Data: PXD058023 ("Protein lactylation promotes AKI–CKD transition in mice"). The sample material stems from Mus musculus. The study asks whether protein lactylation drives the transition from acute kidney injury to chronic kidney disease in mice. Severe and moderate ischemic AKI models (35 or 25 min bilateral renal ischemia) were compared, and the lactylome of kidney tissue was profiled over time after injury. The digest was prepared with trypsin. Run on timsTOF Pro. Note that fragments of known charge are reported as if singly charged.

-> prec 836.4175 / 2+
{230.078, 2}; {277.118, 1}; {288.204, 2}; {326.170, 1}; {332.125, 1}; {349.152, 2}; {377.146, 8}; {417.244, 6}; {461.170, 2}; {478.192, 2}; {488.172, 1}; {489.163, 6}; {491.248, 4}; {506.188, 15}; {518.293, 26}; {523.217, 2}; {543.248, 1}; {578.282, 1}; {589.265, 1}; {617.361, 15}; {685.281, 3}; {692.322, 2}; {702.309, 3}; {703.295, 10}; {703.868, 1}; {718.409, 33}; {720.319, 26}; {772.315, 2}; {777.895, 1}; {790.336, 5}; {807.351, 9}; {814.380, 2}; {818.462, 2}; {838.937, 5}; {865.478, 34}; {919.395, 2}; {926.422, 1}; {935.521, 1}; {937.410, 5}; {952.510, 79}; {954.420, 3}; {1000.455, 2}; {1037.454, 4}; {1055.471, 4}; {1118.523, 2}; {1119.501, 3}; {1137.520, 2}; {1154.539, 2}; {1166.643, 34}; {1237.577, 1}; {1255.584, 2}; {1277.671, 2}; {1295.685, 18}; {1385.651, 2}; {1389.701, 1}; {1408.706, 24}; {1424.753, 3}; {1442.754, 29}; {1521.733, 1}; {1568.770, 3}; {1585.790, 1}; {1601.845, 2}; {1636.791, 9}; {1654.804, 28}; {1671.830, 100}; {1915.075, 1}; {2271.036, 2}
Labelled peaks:
288.204  y2 +LR
417.244  y3 +E
518.293  y4 +T
617.361  y5 +V
718.409  y6 +T
865.478  y7 +F
952.510  y8 +S
1166.643  y9 +K[hydroxyisobutyryl]
1295.685  y10 +E
1442.754  y11 +F
230.078  b2 +DN
377.146  b3 +F
506.188  b4 +E
720.319  b5 +K[hydroxyisobutyryl]
807.351  b6 +S
954.420  b7 +F
1055.471  b8 +T
1154.539  b9 +V
1255.584  b10 +T
1277.671  y10-H2O
1424.753  y11-H2O
488.172  b4-H2O
489.163  b4-NH3
702.309  b5-H2O
703.295  b5-NH3
1037.454  b8-H2O
1137.520  b9-NH3
1237.577  b10-H2O
349.152  a3
478.192  a4
692.322  a5
926.422  a7
1671.830  precursor
277.118  internal-FE
491.248  internal-FEK[hydroxyisobutyryl]
578.282  internal-FEK[hydroxyisobutyryl]S
Assignment: DNFEK[hydroxyisobutyryl]SFTVTELR
Certainty: high
Molecular formula: C74H114N18O26
Theoretical neutral mass: 1670.8152 Da
Error: +3.2 ppm
Matched intensity: 80%
Bond coverage: 10 of 12
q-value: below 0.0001
Source protein: Endoribonuclease LACTB2 (Lactb2, Q99KR3)
Protein positions: 230-242
Species: Mus musculus
Precursor neutral mass: 1670.820 Da